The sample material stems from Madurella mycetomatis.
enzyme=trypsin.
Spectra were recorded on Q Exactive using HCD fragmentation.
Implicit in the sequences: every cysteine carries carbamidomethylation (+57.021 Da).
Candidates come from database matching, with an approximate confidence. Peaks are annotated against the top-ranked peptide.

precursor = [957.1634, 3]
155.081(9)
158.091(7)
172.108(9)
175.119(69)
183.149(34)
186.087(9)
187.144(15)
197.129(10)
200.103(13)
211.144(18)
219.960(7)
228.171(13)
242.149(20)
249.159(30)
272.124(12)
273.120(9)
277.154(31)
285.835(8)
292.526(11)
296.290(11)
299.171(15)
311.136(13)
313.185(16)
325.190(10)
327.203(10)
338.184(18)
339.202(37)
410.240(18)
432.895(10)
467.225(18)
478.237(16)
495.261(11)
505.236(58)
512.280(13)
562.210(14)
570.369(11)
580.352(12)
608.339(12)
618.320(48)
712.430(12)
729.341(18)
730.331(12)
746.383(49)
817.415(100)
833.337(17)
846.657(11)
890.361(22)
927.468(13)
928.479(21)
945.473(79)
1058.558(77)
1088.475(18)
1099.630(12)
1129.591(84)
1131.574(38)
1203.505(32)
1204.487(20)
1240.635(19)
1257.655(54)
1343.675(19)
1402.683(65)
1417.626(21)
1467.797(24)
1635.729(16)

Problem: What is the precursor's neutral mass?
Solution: Neutral mass = 3 × (m/z − 1.00728) = 2868.468 Da.

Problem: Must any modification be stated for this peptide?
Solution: No modifications to list.

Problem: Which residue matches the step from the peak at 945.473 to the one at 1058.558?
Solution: The residue mass of leucine or isoleucine (L/I) is 113.084, which matches the gap of 113.085.

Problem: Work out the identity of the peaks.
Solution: y1 (175.119); y4 (505.236); y5 (618.320); y6 (746.383); y7 (817.415); y8 (945.473); y9 (1058.558); y10 (1129.591); y11 (1257.655); y13 (1467.797); y17²⁺ (927.468); b2 (228.171); b11 (1131.574); b14 (1402.683); y1-NH3 (158.091); y2-NH3 (273.120); y11-NH3 (1240.635); b2-NH3 (211.144); int GP (155.081); int QA-CO (172.108); int QA (200.103); int LQ (242.149); int DVG (272.124); int LQA (313.185); int PLQ (339.202); int PLQA (410.240); int PGYED (562.210)

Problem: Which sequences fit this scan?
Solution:
- KVLATGPGYEDVGDPLQALQAQLSQDR - very strong

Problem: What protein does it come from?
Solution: Anthranilate synthase component 1 (MMYC01_203899, A0A175WBT2), residues 87 to 113.

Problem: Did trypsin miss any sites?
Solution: After K1; 1 in total.

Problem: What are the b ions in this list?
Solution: b2, b11 and b14.